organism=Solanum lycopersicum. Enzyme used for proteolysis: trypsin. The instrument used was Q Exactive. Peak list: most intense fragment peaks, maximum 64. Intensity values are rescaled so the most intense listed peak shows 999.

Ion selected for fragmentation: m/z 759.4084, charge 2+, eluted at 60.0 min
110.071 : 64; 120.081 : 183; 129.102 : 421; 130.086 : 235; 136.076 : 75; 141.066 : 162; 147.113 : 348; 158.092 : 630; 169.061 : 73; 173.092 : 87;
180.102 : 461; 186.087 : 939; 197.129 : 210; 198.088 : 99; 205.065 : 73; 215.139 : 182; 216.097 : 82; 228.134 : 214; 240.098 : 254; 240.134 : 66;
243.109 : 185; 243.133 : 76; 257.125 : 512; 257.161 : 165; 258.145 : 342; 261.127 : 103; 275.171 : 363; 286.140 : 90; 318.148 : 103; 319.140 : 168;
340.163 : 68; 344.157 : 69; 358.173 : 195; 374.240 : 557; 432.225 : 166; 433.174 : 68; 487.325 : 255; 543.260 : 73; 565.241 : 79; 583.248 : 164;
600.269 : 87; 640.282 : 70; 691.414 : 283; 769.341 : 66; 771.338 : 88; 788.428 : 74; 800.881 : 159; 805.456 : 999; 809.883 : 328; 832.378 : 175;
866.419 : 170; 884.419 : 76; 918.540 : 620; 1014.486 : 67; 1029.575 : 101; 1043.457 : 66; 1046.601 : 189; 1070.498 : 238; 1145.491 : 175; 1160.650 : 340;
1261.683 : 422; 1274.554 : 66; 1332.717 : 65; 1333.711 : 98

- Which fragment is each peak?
  120.08: imm. F; 129.10: y1-H2O; 130.09: y1-NH3; 147.11: y1; 158.09: a2; 169.06: b2-NH3; 173.09: AT internal; 186.09: b2; 198.09: TN-H2O internal; 216.10: TN internal; 228.13: IN internal; 240.10: b3-NH3; 243.11: NQ internal; 257.13: b3; 257.16: y2-H2O; 258.15: y2-NH3; 275.17: y2; 319.14: NGF internal; 340.16: b4-H2O; 344.16: TNQ internal; 358.17: b4; 374.24: y3; 432.23: INGF internal; 487.33: y4; 583.25: b6-NH3; 600.27: b6; 691.41: y6; 788.43: y7-NH3; 805.46: y7; 866.42: b9-H2O; 884.42: b9; 918.54: y8; 1029.58: y9-NH3; 1046.60: y9; 1160.65: y10; 1261.68: y11; 1332.72: y12; 1333.71: y12 M+1

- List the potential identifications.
  NAATNQINGFIVQK
P(correct): 0.99